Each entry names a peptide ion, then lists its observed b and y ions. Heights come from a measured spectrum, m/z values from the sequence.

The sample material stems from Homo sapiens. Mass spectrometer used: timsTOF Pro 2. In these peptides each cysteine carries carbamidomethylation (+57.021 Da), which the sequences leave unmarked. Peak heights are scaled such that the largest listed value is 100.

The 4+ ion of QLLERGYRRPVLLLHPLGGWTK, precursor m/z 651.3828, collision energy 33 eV
246.134 [32] y4++
248.160 [43] y2
331.187 [61] y6++
379.713 [100] y7++
434.240 [47] y3
448.243 [54] y8++
491.261 [53] y4
504.785 [95] y9++
548.283 [49] y5
640.378 [66] b5
661.367 [37] y6
758.420 [62] y7
797.981 [46] b13++
854.523 [65] b14++
895.478 [37] y8
923.052 [70] b15++
1121.647 [20] y10
1228.705 [21] b21++

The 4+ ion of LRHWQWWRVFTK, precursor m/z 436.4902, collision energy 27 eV
297.169 [61] b4++
395.229 [66] y3
407.251 [88] b3
494.297 [80] y4
593.331 [74] b4
625.328 [62] b8++
650.398 [92] y5
674.862 [100] b9++
721.389 [52] b5
737.381 [72] y10++
836.478 [45] y6
1022.557 [63] y7

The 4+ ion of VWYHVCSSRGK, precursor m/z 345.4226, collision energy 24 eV
397.203 [100] y7++
447.267 [83] y4
465.732 [80] y8++
534.299 [37] y5
586.277 [5] b4
588.274 [58] b9++
694.330 [90] y6
793.398 [68] y7

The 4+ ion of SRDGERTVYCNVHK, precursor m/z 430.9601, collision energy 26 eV
244.140 [18] b2
284.172 [100] y2
351.170 [63] b6++
359.167 [46] b3
383.240 [39] y3
401.694 [49] b7++
416.189 [37] b4
451.228 [86] b8++
497.283 [52] y4
510.750 [68] y8++
532.760 [89] b9++
545.231 [38] b5
612.775 [50] b10++
657.314 [56] y5
669.796 [43] b11++
739.346 [20] y12++
802.380 [40] b7
901.449 [37] b8
1020.493 [22] y8

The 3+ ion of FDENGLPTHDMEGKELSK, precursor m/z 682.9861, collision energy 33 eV
392.145 [58] b3
461.239 [83] y8++
476.271 [17] y4
506.188 [41] b4
587.282 [100] y10++
604.366 [62] y5
661.388 [60] y6
686.332 [29] y12++
742.874 [55] y13++
771.385 [46] y14++
790.430 [14] y7
828.406 [33] y15++
892.928 [57] y16++
921.471 [12] y8
950.923 [66] b17++
1371.657 [40] y12

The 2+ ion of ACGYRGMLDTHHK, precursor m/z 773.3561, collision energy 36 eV
637.305 [48] y5
938.451 [100] y8
1024.434 [83] b9
1125.482 [28] b10
1262.541 [72] b11